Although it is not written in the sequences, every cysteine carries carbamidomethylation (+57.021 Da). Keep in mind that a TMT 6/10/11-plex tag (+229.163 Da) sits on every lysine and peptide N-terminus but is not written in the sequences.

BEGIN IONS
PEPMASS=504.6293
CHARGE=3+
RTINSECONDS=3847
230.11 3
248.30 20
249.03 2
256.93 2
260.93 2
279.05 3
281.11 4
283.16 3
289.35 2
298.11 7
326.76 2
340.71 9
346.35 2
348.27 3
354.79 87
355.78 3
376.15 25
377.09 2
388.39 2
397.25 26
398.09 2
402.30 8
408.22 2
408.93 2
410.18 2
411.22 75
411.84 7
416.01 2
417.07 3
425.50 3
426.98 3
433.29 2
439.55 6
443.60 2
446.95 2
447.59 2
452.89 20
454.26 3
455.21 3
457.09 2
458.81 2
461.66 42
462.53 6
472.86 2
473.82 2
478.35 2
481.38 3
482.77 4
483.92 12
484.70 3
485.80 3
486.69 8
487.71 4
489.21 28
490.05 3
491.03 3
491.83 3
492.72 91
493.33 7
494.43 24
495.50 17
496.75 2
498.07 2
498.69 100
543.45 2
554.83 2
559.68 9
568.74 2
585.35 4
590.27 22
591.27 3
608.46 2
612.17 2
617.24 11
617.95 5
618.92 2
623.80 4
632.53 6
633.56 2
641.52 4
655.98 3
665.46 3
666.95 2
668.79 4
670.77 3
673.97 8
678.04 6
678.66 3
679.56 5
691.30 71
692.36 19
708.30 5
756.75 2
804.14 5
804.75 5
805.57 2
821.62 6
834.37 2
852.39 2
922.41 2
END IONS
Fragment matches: y1 +K = 376.15, y2 +L = 489.21, y4 +MA = 691.30, b5^2 = 411.22, b5-H2O^2 = 402.30, precursor-H2O^3 = 498.69, y2 M+1 = 490.05, y4 M+1 = 692.36
Peptide call: FEAIMMALK
Assignment confidence: 90%
Explained intensity: 34%
Bonds covered: 3 of 8
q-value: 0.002
Protein match: BTB/POZ domain-containing protein KCTD4 (KCTD4, Q8WVF5)
Species: Homo sapiens
Precursor neutral mass: 1510.866 Da
Order taken from the database: F1-M5, M6-A7

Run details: Origin (species): Homo sapiens. Protease: trypsin. The instrument in this experiment was Orbitrap Fusion Lumos; ions were fragmented by CID. Expect fragment mass errors of up to 0.5 m/z.